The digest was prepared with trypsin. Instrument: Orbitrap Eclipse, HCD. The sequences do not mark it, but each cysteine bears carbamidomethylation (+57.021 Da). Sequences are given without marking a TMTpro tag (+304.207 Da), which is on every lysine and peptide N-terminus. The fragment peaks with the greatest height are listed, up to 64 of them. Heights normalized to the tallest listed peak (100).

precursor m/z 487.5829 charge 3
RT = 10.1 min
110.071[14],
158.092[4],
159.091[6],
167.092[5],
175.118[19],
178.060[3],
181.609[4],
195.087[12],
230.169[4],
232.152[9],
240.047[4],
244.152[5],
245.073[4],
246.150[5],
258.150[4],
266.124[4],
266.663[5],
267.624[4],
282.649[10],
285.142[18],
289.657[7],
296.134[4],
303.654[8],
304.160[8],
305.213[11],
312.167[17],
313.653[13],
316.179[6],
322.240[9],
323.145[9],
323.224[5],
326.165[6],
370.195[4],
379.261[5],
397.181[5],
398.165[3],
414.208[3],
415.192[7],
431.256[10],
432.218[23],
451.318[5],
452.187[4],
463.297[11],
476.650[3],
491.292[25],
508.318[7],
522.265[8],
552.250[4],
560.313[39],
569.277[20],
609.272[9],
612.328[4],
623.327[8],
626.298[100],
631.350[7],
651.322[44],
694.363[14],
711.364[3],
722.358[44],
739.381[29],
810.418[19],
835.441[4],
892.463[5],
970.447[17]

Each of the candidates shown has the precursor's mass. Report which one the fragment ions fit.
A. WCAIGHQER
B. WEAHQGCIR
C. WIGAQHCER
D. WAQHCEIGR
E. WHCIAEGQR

A, sequence WCAIGHQER.

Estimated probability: 99%
Ion assignments: 175.118 -> y1, 304.160 -> y2, 432.218 -> y3, 569.277 -> y4, 285.142 -> y4^2+, 626.298 -> y5, 313.653 -> y5^2+, 739.381 -> y6, 370.195 -> y6^2+, 810.418 -> y7, 970.447 -> y8, 491.292 -> b1, 651.322 -> b2, 722.358 -> b3, 835.441 -> b4, 892.463 -> b5, 158.092 -> y1-17, 414.208 -> y3-18, 415.192 -> y3-17, 552.250 -> y4-17, 609.272 -> y5-17, 463.297 -> a1, 623.327 -> a2, 694.363 -> a3, 167.092 -> int. GH-28, 195.087 -> int. GH, 266.124 -> int. HQ, 323.145 -> int. GHQ, 452.187 -> int. GHQE, 110.071 -> Imm-H, 159.091 -> Imm-W, 305.213 -> cleaved tag